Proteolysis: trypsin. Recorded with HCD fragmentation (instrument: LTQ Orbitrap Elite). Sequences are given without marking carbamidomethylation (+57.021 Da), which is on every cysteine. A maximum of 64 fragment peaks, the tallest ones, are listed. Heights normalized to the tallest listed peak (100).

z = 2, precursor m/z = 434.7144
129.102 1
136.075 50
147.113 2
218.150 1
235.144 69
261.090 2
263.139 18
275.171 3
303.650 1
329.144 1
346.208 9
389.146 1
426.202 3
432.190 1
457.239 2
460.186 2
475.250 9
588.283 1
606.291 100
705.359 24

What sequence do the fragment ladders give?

Precursor (2+) at m/z 434.7144: neutral mass 867.414 Da.

y fragments, read from the C-terminus, starting with one water and one proton (19.018):
y1 147.113: +128.095 = K
y2 218.150: +71.037 = A
y3 275.171: +57.021 = G
y4 346.208: +71.037 = A
y5 475.250: +129.042 = E
y6 606.291: +131.041 = M
y7 705.359: +99.068 = V
Going from the last y ion to the whole peptide (MH+): 163.06 = Y

Spectrum assigned to YVMEAGAK (calc. 867.416 Da).

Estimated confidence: very strong, 99%
Matched peaks:
m/z 129.102: y1-H2O
m/z 136.075: imm(Y)
m/z 147.113: y1
m/z 218.150: y2
m/z 235.144: a2
m/z 261.090: ME internal
m/z 263.139: b2
m/z 275.171: y3
m/z 303.650: y6(2+)
m/z 329.144: EAGA internal
m/z 346.208: y4
m/z 389.146: MEAG internal
m/z 426.202: precursor-NH3(2+)
m/z 457.239: y5-H2O
m/z 475.250: y5
m/z 588.283: y6-H2O
m/z 606.291: y6
m/z 705.359: y7